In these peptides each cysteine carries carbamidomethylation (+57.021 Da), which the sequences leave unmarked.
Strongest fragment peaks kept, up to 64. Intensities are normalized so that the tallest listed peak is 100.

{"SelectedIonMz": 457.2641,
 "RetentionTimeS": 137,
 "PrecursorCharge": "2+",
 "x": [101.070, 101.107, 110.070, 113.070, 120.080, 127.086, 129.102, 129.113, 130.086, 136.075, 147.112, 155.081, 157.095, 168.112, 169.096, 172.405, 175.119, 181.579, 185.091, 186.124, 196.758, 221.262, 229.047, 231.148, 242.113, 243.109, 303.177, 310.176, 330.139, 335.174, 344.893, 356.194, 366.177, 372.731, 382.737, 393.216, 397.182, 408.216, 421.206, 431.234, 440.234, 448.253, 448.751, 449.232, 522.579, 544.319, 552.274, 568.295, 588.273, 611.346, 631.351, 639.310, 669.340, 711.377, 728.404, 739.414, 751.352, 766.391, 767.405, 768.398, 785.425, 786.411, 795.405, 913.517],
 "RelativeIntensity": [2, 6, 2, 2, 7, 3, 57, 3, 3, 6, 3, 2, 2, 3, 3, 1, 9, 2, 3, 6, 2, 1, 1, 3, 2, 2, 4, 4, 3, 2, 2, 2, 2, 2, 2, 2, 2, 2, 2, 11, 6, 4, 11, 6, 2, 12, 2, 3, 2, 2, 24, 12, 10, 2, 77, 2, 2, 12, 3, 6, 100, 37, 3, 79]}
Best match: KGPSLQQR - 99%
Formula: C38H68N14O12
Mass error: -0.5 ppm
Share of listed intensity explained: 63%
Bonds covered: 7 of 7
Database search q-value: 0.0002
Order taken from the database: none
Labelled peaks: 785.425 = y7, 913.517 = parent, 728.404 = y6, 631.351 = y5, 544.319 = y4, 448.751 = parent-NH3^2, 431.234 = y3, 175.119 = y1, 768.398 = y7-NH3, 186.124 = b2, 101.107 = a1, 303.177 = y2, 129.113 = imm R, 169.096 = b2-NH3, 127.086 = GP-CO internal, 168.112 = b2-H2O, 185.091 = PS internal, 393.216 = y7^2, 155.081 = GP internal, 739.414 = b7, 101.070 = imm Q, 611.346 = b6, 356.194 = y6-NH3^2, 711.377 = y6-NH3, 242.113 = GPS internal, 157.095 = PS-CO internal

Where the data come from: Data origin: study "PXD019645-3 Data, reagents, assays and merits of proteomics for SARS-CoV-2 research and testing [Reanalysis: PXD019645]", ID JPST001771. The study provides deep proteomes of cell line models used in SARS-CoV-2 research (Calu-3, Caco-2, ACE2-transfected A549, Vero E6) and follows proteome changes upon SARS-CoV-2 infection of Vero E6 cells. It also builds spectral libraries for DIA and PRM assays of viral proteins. The peptides result from digestion with trypsin. The peptides were measured on Orbitrap Fusion Lumos.